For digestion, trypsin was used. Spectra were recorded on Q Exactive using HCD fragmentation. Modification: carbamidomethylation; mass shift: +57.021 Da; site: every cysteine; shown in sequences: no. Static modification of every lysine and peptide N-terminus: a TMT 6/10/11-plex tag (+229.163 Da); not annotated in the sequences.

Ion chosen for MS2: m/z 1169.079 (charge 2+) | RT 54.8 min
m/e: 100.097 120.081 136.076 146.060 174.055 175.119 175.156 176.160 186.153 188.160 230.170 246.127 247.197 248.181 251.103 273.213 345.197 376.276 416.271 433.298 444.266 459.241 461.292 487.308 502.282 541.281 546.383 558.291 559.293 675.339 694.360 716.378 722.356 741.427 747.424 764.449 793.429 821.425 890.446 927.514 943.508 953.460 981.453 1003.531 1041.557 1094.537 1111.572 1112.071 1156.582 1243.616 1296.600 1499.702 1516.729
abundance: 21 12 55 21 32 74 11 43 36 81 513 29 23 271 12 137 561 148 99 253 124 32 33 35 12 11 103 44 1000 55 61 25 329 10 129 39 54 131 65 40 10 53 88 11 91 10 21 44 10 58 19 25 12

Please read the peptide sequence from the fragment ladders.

Charge 2+ and m/z 1169.079 put the neutral mass of the precursor at 2336.143 Da.

In the y series, reading runs from the C-terminus and begins at water plus a proton (19.018):
y1 376.276: +357.258 = K(+229.16)
y2 433.298: +57.022 = G
y3 546.383: +113.085 = L/I
y(n) 764.449: +218.066 = possibly A + M(+15.99), or M + S (order not shown)
y(n) 927.514: +163.065 = Y
y(n) 1041.557: +114.043 = N
y(n) 1156.582: +115.025 = D
y(n) 1243.616: +87.034 = S
y(n) 1516.729: +273.113 = possibly C(+57.02) + L/I, or S + W (order not shown)
Remaining mass between the last y ion and MH+: 820.42 = an open gap

b ions read from the N-terminal end; the starting point is a proton (1.007):
b1 345.197: +344.190 = D with the terminal +229.16
b2 444.266: +99.069 = V
b3 559.293: +115.027 = D
b4 722.356: +163.063 = Y
b5 821.425: +99.069 = V
b6 981.453: +160.028 = C(+57.02)
b7 1094.537: +113.084 = L/I
b9 1296.600: +202.063 = possibly A + M, or D + S (order not shown)

Combined: DVDYVCLSDNY{218.066}LGK. These steps give only the mass of each gap. Each L may be isoleucine.

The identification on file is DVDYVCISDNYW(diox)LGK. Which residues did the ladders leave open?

Gap 218.066 -> W(diox) (218.069)
Whole peptide: calculated 2336.140 Da, measured 2336.143.

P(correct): 90%
Annotation:
  136.076 immonium Y
  230.170 intact tag
  345.197 b1
  376.276 y1
  416.271 a2
  433.298 y2
  444.266 b2
  541.281 b3-H2O
  546.383 y3
  559.293 b3
  694.360 a4
  722.356 b4
  747.424 y4-NH3
  764.449 y4
  793.429 a5
  821.425 b5
  927.514 y5
  953.460 a6
  981.453 b6
  1041.557 y6
  1094.537 b7
  1156.582 y7
  1243.616 y8
  1296.600 b9
  1499.702 y10-NH3
  1516.729 y10